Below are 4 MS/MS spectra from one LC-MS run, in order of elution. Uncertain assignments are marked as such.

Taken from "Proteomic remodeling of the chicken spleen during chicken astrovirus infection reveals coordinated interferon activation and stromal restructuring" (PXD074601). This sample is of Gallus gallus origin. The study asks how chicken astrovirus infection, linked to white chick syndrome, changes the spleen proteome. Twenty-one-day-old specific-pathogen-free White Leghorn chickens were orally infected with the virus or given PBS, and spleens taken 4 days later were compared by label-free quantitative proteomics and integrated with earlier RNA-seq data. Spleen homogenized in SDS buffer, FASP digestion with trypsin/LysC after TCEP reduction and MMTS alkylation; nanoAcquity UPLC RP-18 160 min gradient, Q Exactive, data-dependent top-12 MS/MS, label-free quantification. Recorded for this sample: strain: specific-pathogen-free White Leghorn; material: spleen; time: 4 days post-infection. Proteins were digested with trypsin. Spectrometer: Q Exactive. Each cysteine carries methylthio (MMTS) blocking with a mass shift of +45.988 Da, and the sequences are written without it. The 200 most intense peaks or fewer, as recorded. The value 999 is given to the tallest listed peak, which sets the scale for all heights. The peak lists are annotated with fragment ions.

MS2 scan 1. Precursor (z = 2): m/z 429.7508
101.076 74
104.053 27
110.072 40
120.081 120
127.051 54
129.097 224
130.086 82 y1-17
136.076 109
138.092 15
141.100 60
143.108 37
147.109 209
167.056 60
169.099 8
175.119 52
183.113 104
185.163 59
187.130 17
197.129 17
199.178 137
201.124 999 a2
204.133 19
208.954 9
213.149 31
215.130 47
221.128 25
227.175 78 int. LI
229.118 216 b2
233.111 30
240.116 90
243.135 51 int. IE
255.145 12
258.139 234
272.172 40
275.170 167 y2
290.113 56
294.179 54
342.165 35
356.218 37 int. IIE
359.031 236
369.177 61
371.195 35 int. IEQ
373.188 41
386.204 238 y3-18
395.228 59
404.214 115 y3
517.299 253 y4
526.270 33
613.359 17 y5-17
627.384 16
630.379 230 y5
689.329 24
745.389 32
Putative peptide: DLIIEQK
Confidence: 0.75

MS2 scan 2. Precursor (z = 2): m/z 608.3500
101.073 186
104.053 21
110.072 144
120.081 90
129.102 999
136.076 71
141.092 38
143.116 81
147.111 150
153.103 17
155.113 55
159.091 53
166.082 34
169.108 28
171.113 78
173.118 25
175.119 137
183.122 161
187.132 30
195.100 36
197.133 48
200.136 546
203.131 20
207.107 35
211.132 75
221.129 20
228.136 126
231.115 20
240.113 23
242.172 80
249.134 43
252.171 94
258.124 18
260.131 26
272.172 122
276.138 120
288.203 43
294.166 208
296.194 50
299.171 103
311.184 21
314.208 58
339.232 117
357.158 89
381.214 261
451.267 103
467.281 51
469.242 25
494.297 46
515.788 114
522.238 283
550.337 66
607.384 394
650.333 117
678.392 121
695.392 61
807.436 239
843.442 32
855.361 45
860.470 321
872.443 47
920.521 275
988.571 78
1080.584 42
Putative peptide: not identified

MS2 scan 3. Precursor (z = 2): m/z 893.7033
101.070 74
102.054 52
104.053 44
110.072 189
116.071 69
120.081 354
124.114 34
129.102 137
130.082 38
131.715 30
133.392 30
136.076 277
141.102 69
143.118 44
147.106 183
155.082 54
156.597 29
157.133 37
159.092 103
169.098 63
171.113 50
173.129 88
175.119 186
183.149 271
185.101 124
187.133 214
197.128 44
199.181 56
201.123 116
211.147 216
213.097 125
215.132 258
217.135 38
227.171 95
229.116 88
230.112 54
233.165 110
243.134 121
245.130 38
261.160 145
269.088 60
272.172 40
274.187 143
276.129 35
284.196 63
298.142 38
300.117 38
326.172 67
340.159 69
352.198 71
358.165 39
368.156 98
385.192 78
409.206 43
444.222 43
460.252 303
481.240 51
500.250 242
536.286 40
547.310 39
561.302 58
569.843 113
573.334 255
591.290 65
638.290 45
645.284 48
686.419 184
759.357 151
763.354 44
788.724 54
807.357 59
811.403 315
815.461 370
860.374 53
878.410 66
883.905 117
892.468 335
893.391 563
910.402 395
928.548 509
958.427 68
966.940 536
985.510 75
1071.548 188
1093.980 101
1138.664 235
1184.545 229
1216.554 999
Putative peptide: not identified

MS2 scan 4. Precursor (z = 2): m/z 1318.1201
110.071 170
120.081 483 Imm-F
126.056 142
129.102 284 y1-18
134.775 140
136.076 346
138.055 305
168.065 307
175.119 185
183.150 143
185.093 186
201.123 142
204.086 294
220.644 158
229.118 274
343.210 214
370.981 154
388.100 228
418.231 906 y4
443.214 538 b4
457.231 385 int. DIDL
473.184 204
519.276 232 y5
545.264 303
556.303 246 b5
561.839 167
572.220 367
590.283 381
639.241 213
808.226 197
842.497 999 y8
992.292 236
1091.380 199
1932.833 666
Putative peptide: VDIDLFPSPDMECADVPLLTPSSK
Confidence: 0.60